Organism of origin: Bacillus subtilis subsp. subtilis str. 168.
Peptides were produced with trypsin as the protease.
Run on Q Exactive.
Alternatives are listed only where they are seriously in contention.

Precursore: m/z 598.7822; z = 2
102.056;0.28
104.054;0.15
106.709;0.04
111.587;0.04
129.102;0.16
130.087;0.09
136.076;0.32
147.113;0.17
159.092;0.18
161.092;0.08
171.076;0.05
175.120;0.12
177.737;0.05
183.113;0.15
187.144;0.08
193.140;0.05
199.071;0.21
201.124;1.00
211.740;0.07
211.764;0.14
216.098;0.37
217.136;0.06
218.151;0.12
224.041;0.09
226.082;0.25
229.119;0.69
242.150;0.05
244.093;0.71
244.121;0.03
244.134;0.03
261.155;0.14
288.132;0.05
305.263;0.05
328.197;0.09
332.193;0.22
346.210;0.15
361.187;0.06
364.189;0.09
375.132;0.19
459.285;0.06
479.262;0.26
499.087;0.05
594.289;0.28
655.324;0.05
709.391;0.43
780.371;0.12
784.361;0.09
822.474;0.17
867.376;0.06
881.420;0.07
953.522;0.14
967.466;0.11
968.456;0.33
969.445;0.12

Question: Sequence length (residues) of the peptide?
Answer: Its length is 10 residues.

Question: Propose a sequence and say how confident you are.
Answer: VESTWN(+0.98)FANK
Match probability: 99%
Next best: none in contention

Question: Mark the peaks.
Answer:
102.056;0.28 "imm(E)"
104.054;0.15 "n/a"
106.709;0.04 "n/a"
111.587;0.04 "n/a"
129.102;0.16 "y1-H2O"
130.087;0.09 "y1-NH3"
136.076;0.32 "n/a"
147.113;0.17 "y1"
159.092;0.18 "imm(W)"
161.092;0.08 "n/a"
171.076;0.05 "n/a"
175.120;0.12 "n/a"
177.737;0.05 "n/a"
183.113;0.15 "n/a"
187.144;0.08 "n/a"
193.140;0.05 "n/a"
199.071;0.21 "n/a"
201.124;1.00 "a2"
211.740;0.07 "n/a"
211.764;0.14 "n/a"
216.098;0.37 "n/a"
217.136;0.06 "n/a"
218.151;0.12 "n/a"
224.041;0.09 "n/a"
226.082;0.25 "n/a"
229.119;0.69 "b2"
242.150;0.05 "n/a"
244.093;0.71 "n/a"
244.121;0.03 "n/a"
244.134;0.03 "y2-NH3"
261.155;0.14 "y2"
288.132;0.05 "n/a"
305.263;0.05 "n/a"
328.197;0.09 "n/a"
332.193;0.22 "y3"
346.210;0.15 "n/a"
361.187;0.06 "n/a"
364.189;0.09 "n/a"
375.132;0.19 "n/a"
459.285;0.06 "n/a"
479.262;0.26 "y4"
499.087;0.05 "n/a"
594.289;0.28 "y5"
655.324;0.05 "n/a"
709.391;0.43 "n/a"
780.371;0.12 "y6"
784.361;0.09 "n/a"
822.474;0.17 "n/a"
867.376;0.06 "n/a"
881.420;0.07 "y7"
953.522;0.14 "n/a"
967.466;0.11 "n/a"
968.456;0.33 "y8"
969.445;0.12 "n/a"

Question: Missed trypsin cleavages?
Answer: No missed sites.

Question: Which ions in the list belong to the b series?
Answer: b2.

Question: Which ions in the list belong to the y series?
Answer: y1, y2, y3, y4, y5, y6, y7 and y8.